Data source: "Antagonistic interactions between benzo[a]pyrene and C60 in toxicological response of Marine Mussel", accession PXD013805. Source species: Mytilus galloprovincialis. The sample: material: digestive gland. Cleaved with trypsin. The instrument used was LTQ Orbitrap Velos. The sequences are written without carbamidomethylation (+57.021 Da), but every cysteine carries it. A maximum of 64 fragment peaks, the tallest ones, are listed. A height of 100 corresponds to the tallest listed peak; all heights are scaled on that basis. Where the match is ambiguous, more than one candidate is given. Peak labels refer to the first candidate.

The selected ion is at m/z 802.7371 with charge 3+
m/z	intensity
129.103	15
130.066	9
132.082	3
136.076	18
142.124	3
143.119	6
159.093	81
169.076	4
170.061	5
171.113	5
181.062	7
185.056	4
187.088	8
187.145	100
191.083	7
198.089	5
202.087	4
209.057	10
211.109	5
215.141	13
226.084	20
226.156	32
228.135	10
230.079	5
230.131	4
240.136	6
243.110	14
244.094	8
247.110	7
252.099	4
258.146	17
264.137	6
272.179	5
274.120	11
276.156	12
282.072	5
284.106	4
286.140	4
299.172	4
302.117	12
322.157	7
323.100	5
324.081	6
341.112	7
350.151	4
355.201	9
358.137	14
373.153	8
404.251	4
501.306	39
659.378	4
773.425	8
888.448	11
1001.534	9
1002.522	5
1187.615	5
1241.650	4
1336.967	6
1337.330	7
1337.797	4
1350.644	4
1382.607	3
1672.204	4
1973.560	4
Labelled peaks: 276.156 [y_2], 404.251 [y_3], 501.306 [y_4], 659.378 [y_6], 773.425 [y_7], 888.448 [y_8], 1001.534 [y_9], 1187.615 [y_10], 215.141 [b_2], 129.103 [y_1-H2O], 258.146 [y_2-H2O], 187.145 [a_2], 143.119 [internal-AV-CO], 171.113 [internal-AV], 226.156 [internal-PK], 228.135 [internal-LN], 230.079 [internal-DN], 243.110 [internal-NQ], 244.094 [internal-QD], 274.120 [internal-DW-CO], 299.172 [internal-AVQ], 302.117 [internal-DW], 322.157 [internal-YW-CO], 350.151 [internal-YW], 355.201 [internal-PKE], 358.137 [internal-NQD], 373.153 [internal-DWA], 136.076 [immonium Y], 159.093 [immonium W]
Rank 1: TLNQDWAVQYWIDNGTPKEK (99%)
PTMs: none
Molecular formula: C109H160N28O34
Calculated mass: 2405.1652 Da
Precursor mass error: +10.1 ppm
Backbone bonds with an ion: 9 of 19
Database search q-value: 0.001
Residues whose order the peaks leave open: T1-L2, N3-Y10, G15-T16, E19-K20